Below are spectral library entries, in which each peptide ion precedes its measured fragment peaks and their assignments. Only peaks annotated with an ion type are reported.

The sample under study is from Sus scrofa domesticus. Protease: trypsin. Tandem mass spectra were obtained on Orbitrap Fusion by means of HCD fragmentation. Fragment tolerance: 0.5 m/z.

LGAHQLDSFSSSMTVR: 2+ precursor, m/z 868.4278
1229.57   100% <y11>
1001.46   88% <y9>
1116.52   86% <y10>
351.20   83% <a4>
507.25   81% <b5>
379.21   81% <b4>
1117.48   73% <y10+i>
748.09   58% <y13^2>
1357.62   53% <y12>
1002.49   53% <y9+i>
914.50   45% <y8>
175.09   40% <y1>
767.38   33% <y7>
620.39   30% <b6>
593.34   26% <y5>
680.38   26% <y6>
1340.59   26% <y12-17>
915.54   24% <y8+i>
508.29   23% <b5+i>
735.43   21% <b7>
380.19   20% <b4+i>
768.48   18% <y7+i>
592.29   17% <a6>
479.27   17% <a5>
1341.63   16% <y12-17+i>
490.30   14% <b5-17>
621.35   14% <b6+i>
242.19   13% <b3>
506.28   13% <y4>
274.14   13% <y2>
Posterior probability: 99%

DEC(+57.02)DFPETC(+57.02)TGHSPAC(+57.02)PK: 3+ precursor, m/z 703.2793
721.60   100% <y13^2>
244.10   62% <y2>
217.04   45% <a2>
572.32   28% <y5>
659.31   20% <y6>
520.11   20% <b4>
227.13   19% <y2-17 or b2-18>
712.43   17% <y13-18^2>
405.12   16% <b3>
795.11   15% <y14^2>
404.20   14% <y3>
608.18   13% <y11^2>
226.19   13% <y2-18>
954.43   13% <y9>
853.41   12% <y8>
672.88   11% <y12^2>
387.15   10% <y3-17 or b3-18>
660.20   9% <y6+i>
1215.59   9% <y11>
573.24   9% <y5+i>
852.39   8% <y15^2>
475.31   7% <y4>
Posterior probability: 99%

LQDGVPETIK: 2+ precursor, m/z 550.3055
587.49   100% <y5>
858.67   54% <y8>
588.43   39% <y5+i>
859.65   29% <y8+i>
242.16   27% <b2>
225.19   26% <b2-17>
743.59   24% <y7>
129.14   16% <y1-18>
569.47   13% <y5-18>
147.15   12% <y1>
361.28   11% <y3>
744.50   7% <y7+i>
260.22   6% <y2>
357.30   5% <b3>
214.20   5% <a2>
Posterior probability: 99%